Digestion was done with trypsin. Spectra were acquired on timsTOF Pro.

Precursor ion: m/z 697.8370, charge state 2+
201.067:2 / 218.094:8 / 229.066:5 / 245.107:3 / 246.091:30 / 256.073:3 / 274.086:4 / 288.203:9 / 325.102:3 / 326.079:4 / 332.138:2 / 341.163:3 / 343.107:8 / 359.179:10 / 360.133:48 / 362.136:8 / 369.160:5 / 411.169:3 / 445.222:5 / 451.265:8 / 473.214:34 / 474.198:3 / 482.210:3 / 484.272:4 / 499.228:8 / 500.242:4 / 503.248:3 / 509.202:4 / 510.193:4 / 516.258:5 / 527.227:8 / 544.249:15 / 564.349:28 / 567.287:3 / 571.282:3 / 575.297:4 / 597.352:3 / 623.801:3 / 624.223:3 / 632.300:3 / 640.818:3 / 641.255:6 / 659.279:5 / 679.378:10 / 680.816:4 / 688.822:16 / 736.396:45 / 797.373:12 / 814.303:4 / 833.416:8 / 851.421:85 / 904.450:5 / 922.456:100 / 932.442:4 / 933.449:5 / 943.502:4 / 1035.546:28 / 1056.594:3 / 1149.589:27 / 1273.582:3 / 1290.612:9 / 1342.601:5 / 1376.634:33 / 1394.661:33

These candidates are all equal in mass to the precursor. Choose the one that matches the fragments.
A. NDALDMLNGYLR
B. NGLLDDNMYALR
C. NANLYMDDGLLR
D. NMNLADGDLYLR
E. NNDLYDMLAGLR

Best fit: D
Matched b and y ion counts: 3 for A, 3 for B, 2 for C, 16 for D and 2 for E.

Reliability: very high
Identified fragments: a2+ = 218.09; b2-NH3+ = 229.07; b2+ = 246.09; y2+ = 288.20; a3+ = 332.14; b3-NH3+ = 343.11; b3+ = 360.13; a4+ = 445.22; y3+ = 451.27; b4+ = 473.21; a5+ = 516.26; b5-NH3+ = 527.23; b5+ = 544.25; y4+ = 564.35; y10++ = 575.30; y11-NH3++ = 632.30; y11++ = 640.82; b6+ = 659.28; y5+ = 679.38; y6+ = 736.40; b8-NH3+ = 814.30; y7-H2O+ = 833.42; y7+ = 851.42; y8-H2O+ = 904.45; y8+ = 922.46; y9+ = 1035.55; y10+ = 1149.59; p+ = 1394.66